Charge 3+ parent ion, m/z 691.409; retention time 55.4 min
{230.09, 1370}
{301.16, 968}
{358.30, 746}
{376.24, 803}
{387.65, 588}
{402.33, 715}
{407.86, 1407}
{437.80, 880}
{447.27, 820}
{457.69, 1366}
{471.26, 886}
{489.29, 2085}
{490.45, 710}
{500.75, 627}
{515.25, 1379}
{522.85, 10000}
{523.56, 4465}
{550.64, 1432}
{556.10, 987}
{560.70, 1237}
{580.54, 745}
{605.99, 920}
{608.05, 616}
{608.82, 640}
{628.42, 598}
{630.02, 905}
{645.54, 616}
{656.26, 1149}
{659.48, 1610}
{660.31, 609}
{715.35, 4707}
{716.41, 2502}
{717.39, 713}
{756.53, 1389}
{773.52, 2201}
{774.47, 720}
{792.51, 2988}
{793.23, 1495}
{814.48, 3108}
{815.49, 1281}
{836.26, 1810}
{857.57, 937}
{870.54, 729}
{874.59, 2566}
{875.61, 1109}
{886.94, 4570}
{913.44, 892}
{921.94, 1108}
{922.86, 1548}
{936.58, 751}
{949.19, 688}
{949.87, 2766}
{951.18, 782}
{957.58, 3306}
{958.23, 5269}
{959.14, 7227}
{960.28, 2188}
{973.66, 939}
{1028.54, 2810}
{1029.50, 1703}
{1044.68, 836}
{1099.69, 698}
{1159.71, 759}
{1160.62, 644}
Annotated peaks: 645.54: y3 +IK[TMT6plex]R, 773.52: y5 +GA, 874.59: y6 +T, 437.80: y6++, 973.66: y7 +V, 1044.68: y8 +A, 522.85: y8++, 1159.71: y9 +D, 580.54: y9++, 630.02: y10++ +V, 792.51: y13++ +PEV, 836.26: y14++ +S, 886.94: y15++ +T, 301.16: b1 +[TMT6plex]-A, 402.33: b2 +T, 489.29: b3 +S, 715.35: b5 +PE, 814.48: b6 +V, 407.86: b6++, 913.44: b7 +V, 1028.54: b8 +D, 1099.69: b9 +A, 550.64: b9++, 949.87: b15++, 628.42: y3-NH3, 756.53: y5-NH3, 857.57: y6-NH3, 471.26: b3-H2O, 490.45: b3 isotope, 774.47: y5 isotope, 815.49: b6 isotope, 875.61: y6 isotope, 1029.50: b8 isotope, 1160.62: y9 isotope
First choice: [TMT6plex]-ATSPEVVDAVTGAIK[TMT6plex]R
P(correct): 99%
Other possibilities: none
Molecular formula: C85[13C]8H160N22[15N]2O28
Monoisotopic mass: 2071.2043 Da
Intensity explained: 56%
Organism: Pelagomonas calceolata
Measured neutral mass: 2071.205 Da

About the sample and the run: Source organism: Pelagomonas calceolata. The peptides result from digestion with trypsin. The measurements used LTQ Orbitrap Velos as the mass spectrometer and CID for fragmentation. The fragment scans are low resolution (about ±0.5 m/z).